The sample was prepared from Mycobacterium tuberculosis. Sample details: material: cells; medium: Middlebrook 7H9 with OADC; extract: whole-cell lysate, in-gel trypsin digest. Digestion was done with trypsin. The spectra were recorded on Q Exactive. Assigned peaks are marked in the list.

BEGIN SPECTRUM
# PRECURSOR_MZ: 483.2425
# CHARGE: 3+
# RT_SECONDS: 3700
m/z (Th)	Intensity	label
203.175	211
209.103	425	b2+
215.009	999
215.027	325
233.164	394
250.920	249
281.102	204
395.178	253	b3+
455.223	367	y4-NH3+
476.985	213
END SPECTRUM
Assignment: AHWFFSLSPAER (uncertain, 60%)
Precursor neutral mass: 1446.706 Da